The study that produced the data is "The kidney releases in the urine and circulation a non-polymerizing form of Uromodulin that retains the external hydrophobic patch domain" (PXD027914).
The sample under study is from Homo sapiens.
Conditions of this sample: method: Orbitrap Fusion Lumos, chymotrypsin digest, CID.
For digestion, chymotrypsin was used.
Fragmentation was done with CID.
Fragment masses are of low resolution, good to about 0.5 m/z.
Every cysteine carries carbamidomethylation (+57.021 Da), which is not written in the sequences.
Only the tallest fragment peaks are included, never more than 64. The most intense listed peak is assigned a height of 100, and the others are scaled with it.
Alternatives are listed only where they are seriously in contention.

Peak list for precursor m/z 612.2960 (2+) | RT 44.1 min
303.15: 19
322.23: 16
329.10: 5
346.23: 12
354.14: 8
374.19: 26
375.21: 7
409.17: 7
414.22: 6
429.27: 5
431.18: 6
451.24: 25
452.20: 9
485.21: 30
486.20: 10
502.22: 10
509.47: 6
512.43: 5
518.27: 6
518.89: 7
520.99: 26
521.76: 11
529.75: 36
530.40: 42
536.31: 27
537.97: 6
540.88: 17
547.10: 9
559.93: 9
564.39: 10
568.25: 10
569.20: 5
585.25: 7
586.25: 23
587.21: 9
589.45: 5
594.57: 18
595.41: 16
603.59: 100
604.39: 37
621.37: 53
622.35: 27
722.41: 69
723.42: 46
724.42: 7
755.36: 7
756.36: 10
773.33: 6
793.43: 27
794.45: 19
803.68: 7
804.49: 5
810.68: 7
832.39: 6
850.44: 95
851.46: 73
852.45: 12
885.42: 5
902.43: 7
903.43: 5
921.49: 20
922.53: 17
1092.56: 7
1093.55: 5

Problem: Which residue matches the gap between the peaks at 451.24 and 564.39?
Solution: The difference is 113.15, which corresponds to leucine or isoleucine (L/I), residue mass 113.08.

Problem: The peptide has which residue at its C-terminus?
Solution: Phenylalanine, written F.

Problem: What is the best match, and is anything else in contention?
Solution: MGNAGATGLERF
ID confidence: near certain

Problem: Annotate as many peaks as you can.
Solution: precursor-H2O++ (603.59) | y8 (850.44) | y6 (722.41) | y5 (621.37) | b11++ (529.75) | b6-NH3 (485.21) | y7 (793.43) | y5 M+1 (622.35) | b4 (374.19) | y3 (451.24) | b7-NH3 (586.25) | y9 (921.49) | b3 (303.15) | y2 (322.23) | a4 (346.23) | b9-NH3 (756.36) | y4 (564.39) | b6-NH3 M+1 (486.20) | b6 (502.22) | y11++ (547.10) | y3 M+1 (452.20) | b7-NH3 M+1 (587.21) | b9-H2O (755.36) | b4 M+1 (375.21) | y11 (1092.56) | b7-H2O (585.25) | b10 (902.43) | b5-NH3 (414.22) | y10++ (518.27) | y8-H2O (832.39) | b5 (431.18) | b9 (773.33) | y11 M+1 (1093.55) | b10-NH3 (885.42)

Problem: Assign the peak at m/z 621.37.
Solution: m/z 621.37 is y5: the last 5 residues (GLERF), charge 1+.

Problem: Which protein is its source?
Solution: Collagen alpha-1(XV) chain (COL15A1, P39059), residues 204 to 215.

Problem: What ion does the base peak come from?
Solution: m/z: 603.59 | Ion: precursor-H2O++ | Description: the whole peptide after loss of water